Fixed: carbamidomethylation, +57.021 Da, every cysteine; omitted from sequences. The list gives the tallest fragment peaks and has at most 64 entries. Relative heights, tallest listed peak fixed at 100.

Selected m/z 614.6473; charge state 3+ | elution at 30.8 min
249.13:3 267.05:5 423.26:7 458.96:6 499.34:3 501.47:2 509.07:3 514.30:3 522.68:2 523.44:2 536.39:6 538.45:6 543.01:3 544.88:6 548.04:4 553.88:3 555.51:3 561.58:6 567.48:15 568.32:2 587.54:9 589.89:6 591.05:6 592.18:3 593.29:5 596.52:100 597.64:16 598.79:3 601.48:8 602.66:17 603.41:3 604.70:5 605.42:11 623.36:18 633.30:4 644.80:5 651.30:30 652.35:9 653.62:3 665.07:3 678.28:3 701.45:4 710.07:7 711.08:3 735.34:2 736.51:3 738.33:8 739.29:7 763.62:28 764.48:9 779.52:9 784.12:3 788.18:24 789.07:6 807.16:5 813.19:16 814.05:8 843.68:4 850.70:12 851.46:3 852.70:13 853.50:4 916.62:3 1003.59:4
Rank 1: AASHFHPPSSSLSLFTR, secure
Elemental formula: C83H124N24O24
Theoretical neutral mass: 1840.9220 Da
Matched intensity: 47%
Backbone bonds with an ion: 10 of 16
From protein: Uncharacterized protein (Tb10.61.0460, Q387T1)
Protein positions: 161-177
Order not shown by the fragments: L14-R17
Assignments:
m/z 499.34: y9²⁺
m/z 514.30: b5
m/z 536.39: y4
m/z 548.04: y10²⁺
m/z 553.88: b11²⁺
m/z 567.48: y15³⁺
m/z 587.54: y11-H2O²⁺
m/z 596.52: y11²⁺
m/z 601.48: b12-H2O²⁺
m/z 605.42: y5-H2O
m/z 623.36: y5
m/z 633.30: b6-H2O
m/z 651.30: b6
m/z 652.35: b6 13C
m/z 665.07: y12²⁺
m/z 736.51: y6
m/z 738.33: y13²⁺
m/z 807.16: y14²⁺
m/z 850.70: y15²⁺

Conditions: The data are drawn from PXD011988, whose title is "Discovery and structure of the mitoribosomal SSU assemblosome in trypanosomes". Taxonomy: Trypanosoma brucei brucei TREU927. Sample conditions: strain: TREU927; material: affinity-purified mitoribosomal small subunit assembly intermediate. Digestion enzyme: trypsin. The measurements were made on LTQ Orbitrap Elite. Fragments were measured at unit resolution, so match them within 0.5 m/z.